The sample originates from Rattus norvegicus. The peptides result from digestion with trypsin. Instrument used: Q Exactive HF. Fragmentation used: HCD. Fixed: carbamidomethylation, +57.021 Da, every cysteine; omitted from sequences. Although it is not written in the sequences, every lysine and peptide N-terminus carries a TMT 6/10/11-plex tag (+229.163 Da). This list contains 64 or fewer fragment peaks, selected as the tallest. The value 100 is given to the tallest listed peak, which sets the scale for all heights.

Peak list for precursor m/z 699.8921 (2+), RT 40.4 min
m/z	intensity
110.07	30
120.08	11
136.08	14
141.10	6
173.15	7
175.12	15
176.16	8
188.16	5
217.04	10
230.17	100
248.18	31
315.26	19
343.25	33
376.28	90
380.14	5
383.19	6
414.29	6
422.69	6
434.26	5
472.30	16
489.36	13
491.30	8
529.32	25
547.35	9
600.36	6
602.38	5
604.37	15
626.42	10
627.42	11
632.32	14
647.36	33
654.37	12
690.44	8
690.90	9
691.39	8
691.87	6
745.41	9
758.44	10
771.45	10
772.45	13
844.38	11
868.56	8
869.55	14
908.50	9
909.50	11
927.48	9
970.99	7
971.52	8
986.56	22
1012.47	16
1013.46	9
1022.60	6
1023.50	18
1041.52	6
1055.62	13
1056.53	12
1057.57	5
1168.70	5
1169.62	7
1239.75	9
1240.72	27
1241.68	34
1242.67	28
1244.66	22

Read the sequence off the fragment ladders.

Precursor m/z 699.8921 at 2+ works out to 1397.770 Da neutral mass.

From a start of water plus a proton (19.018), the y ions read from the C-terminal end:
y1 376.28: +357.26 = K(+229.16)
y2 491.30: +115.02 = D
y3 654.37: +163.07 = Y
y5 927.48: +273.11 = a gap, perhaps C(+57.02) + L/I, or S + W
y6 1056.53: +129.05 = E
Remaining mass between the last y ion and MH+: 342.25 = L/I with the terminal +229.16

b series (read from the N-terminus; start 1.007, a proton):
b1 343.25: +342.24 = L/I with the terminal +229.16
b2 472.30: +129.05 = E
b4 745.41: +273.11 = a gap, perhaps C(+57.02) + L/I, or S + W
b6 1023.50: +278.09 = a gap, perhaps D + Y, or F + M, or M + M(+15.99)
Spacing between the final b ion and MH+ minus water: 357.27 = K(+229.16)

These singly charged ions give only part of the sequence: LE[gap 273.11]YDK. Leu and Ile weigh the same, so both are written L.

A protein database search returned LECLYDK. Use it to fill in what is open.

C[Carbamidomethyl]L accounts for the 273.11 gap (calc. 273.115).
Whole peptide: calculated 1397.763 Da, measured 1397.770.

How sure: 99%
Matched peaks: 230.17 whole tag; 376.28 y1; 343.25 b1; 315.26 a1; 1023.50 b6; 472.30 b2; 136.08 Imm-Y; 654.37 y3; 1056.53 y6; 927.48 y5; 745.41 b4; 491.30 y2; 691.39 precursor-NH3²⁺